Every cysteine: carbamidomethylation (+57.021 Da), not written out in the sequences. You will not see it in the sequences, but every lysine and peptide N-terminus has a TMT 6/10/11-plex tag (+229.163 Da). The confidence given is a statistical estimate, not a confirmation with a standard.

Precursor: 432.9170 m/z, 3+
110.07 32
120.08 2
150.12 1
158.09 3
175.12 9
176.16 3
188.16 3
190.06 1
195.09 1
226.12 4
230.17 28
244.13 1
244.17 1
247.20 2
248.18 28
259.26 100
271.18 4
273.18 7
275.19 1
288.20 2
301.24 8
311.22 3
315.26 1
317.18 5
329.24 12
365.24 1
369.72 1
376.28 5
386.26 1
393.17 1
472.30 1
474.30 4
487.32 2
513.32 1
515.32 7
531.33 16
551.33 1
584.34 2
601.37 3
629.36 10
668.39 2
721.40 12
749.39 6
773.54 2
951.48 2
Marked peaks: 175.12 = y1, 288.20 = y2, 474.30 = y4, 531.33 = y5, 668.39 = y6, 329.24 = b1, 515.32 = b2, 629.36 = b3, 158.09 = y1-NH3, 271.18 = y2-NH3, 513.32 = y5-H2O, 951.48 = y8-NH3, 749.39 = b4-NH3, 301.24 = a1, 487.32 = a2, 601.37 = a3, 226.12 = int(GSV-H2O), 244.13 = int(GSV), 110.07 = immonium H, 230.17 = whole tag
Putative IDs:
#1 VWNHGSVIR (near certain)
Mods: only the fixed ones | Formula: C56[13C]4H94N17[15N]O14 | Calculated mass: 1295.7301 Da | Mass error: -0.7 ppm | Share of listed intensity explained: 45% | Source protein: Putative 6-phosphogluconate dehydrogenase YqeC (yqeC, P54448) | Taxon: Bacillus subtilis | Observed mass: 1295.729 Da

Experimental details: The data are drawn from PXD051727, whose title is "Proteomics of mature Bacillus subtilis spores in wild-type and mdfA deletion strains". Taxon: Bacillus subtilis PY79. Conditions of this sample: strain: PY79; material: mature spores; extract: high pH reversed-phase peptide fraction; fraction: 8. The protease here was trypsin. The instrument in this experiment was Orbitrap Fusion.